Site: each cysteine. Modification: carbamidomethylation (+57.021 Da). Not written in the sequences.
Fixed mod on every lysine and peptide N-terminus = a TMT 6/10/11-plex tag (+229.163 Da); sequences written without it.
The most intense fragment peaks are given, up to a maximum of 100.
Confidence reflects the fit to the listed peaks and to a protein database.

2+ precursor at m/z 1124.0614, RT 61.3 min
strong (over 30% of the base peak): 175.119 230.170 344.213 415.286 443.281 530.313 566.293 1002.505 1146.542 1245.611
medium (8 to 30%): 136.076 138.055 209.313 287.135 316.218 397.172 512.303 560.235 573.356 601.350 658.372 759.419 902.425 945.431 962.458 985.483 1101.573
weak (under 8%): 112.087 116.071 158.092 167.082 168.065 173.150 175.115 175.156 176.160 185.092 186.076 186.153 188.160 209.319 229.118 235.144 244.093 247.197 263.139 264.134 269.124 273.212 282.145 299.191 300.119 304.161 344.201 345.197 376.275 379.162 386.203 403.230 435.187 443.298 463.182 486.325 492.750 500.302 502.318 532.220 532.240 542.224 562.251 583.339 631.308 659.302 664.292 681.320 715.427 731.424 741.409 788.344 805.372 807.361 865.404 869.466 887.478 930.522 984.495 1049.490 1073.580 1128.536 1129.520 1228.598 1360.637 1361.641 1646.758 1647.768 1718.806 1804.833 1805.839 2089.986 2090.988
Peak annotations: y1 +R = 175.119 | y2 +E = 304.161 | y3 +V = 403.230 | y4 +Y = 566.293 | y5 +D = 681.320 | y7 +PS = 865.404 | y8 +P = 962.458 | y9 +S = 1049.490 | y10 +P = 1146.542 | y11 +V = 1245.611 | y12 +D = 1360.637 | y15 +GTQ = 1646.758 | y17 +SA = 1804.833 | b1 +N = 344.213 | b2 +V = 443.281 | b3 +S = 530.313 | b4 +A = 601.350 | b5 +G = 658.372 | b6 +T = 759.419 | b7 +Q = 887.478 | b8 +D = 1002.505 | b9 +V = 1101.573 | y1-NH3 = 158.092 | y2-NH3 = 287.135 | y3-NH3 = 386.203 | y5-NH3 = 664.292 | y8-NH3 = 945.431 | y10-H2O = 1128.536 | y10-NH3 = 1129.520 | b3-H2O = 512.303 | b4-H2O = 583.339 | b6-H2O = 741.409 | b7-H2O = 869.466 | b8-H2O = 984.495 | b8-NH3 = 985.483 | a1 = 316.218 | a2 = 415.286 | a3 = 502.318 | a4 = 573.356 | a6 = 731.424 | a9 = 1073.580 | int(PS-H2O) = 167.082 | int(PS) = 185.092 | int(VE) = 229.118 | int(YV-CO) = 235.144 | int(QD) = 244.093 | int(YV) = 263.139 | int(PSP-H2O) = 264.134 | int(PSP) = 282.145 | int(PSD) = 300.119 | int(PPSD) = 397.172 | int(PSDY) = 463.182 | int(PPSDY) = 560.235 | int(PSDYV) = 562.251 | int(PPSDYV) = 659.302 | immonium R-NH3 = 112.087 | immonium Y = 136.076 | tag ion = 230.170 | y12+i = 1361.641 | y15+i = 1647.768 | y17+i = 1805.839
Top candidate: NVSAGTQDVPSPPSDYVER
Conf.: very strong
Alternative assignments: none
Mods: only the fixed ones
Elemental formula: C93[13C]4H152N25[15N]O35
Theoretical neutral mass: 2246.1018 Da
Share of listed intensity explained: 85%
Species: Homo sapiens
Neutral mass: 2246.108 Da

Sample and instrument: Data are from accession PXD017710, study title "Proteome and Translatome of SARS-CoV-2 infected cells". The sample originates from Homo sapiens. The sample: run type: fraction series; material: cells; fraction: 2. Digestion protease: trypsin. Note that the data were acquired on Q Exactive HF with HCD fragmentation.